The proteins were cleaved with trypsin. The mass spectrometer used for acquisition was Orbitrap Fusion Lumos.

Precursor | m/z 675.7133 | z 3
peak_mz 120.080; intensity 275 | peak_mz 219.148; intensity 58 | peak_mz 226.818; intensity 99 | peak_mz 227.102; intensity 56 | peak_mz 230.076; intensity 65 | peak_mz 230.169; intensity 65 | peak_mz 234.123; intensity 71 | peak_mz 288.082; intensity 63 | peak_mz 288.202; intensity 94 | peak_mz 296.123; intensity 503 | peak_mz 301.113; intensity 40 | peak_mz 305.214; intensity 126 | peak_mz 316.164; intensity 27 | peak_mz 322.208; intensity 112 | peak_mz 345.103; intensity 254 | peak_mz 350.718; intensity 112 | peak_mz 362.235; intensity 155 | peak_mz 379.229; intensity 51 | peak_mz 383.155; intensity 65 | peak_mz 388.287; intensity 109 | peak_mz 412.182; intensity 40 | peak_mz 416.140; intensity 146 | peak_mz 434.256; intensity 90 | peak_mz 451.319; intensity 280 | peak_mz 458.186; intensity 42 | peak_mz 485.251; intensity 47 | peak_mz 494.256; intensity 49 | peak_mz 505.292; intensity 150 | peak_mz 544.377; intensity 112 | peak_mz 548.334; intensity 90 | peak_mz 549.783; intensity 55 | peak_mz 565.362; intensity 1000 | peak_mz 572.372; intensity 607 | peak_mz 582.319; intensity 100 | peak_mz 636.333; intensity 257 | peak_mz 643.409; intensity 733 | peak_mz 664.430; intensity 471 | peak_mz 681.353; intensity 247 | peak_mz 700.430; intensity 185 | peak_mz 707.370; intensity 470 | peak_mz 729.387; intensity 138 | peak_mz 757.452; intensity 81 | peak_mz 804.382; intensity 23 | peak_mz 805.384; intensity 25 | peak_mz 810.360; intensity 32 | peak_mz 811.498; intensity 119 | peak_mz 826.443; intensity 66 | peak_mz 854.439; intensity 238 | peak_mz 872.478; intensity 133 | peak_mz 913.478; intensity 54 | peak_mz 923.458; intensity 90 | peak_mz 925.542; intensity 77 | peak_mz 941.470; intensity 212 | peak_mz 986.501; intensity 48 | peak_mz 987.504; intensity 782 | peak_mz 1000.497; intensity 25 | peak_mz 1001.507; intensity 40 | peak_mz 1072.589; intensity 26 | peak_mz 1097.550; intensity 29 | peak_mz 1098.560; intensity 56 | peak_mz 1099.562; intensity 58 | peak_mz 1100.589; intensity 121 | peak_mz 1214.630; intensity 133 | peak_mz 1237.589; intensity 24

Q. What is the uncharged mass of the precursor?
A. A neutral mass of 2024.118 Da follows from (m/z − 1.00728) × 3.

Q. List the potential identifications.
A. [TMTpro]-GPLAGGDDLNFVNK[TMTpro]
Confidence: confident, 99%
Alternatives: n/a

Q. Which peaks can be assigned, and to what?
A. 565.362 [y(2)], 987.504 [b(8)], 643.409 [b(4)], 572.372 [b(3)], 664.430 [y(3)], 451.319 [y(1)], 120.080 [immonium F], 345.103 [internal GGDD], 700.430 [b(5)], 362.235 [b(1)], 872.478 [b(7)], 1214.630 [b(10)], 305.214 [intact tag], 1100.589 [b(9)], 811.498 [y(4)], 544.377 [a(3)], 548.334 [y(2)-NH3], 757.452 [b(6)], 925.542 [y(5)], 230.076 [internal GGD], 288.082 [internal GDD], 458.186 [internal DDLN], 301.113 [internal AGGD], 1072.589 [a(9)]
Further peaks fit a co-eluting peptide: [TMTpro]-GGYFPVPPVDSAQDIR [z=3] - 288.202 [y(2)], 582.319 [b(3)], 729.387 [b(4)], 804.382 [y(7)], 826.443 [b(5)], 1000.497 [y(9)], 1097.550 [y(10)]